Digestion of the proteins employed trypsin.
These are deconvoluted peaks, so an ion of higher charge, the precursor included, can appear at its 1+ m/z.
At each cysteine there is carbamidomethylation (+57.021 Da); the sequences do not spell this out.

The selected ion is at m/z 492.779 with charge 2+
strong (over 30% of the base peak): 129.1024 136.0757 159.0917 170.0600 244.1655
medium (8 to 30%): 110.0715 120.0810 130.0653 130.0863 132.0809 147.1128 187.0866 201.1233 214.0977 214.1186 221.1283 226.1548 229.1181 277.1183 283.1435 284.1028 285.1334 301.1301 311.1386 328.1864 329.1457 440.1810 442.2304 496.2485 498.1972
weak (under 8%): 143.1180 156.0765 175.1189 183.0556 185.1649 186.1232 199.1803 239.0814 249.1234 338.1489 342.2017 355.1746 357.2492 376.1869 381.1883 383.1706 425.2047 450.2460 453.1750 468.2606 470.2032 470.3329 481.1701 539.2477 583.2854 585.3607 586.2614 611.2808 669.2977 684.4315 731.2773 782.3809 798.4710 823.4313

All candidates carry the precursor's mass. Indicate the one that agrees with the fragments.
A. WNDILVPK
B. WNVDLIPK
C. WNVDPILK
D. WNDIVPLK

The answer is B. Matched b and y ions per candidate: 5 for A, 8 for B, 6 for C and 5 for D.

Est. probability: 0.99
What each peak is:
  129.1024 y1-H2O
  130.0863 y1-NH3
  147.1128 y1
  159.0917 imm. W
  226.1548 y2-H2O
  244.1655 y2
  284.1028 b2-NH3
  301.1301 b2
  328.1864 int VDL
  329.1457 int NVD
  342.2017 int DLI
  357.2492 y3
  383.1706 b3-NH3
  442.2304 int NVDL
  470.3329 y4
  498.1972 b4-NH3
  585.3607 y5
  611.2808 b5-NH3
  684.4315 y6
  798.4710 y7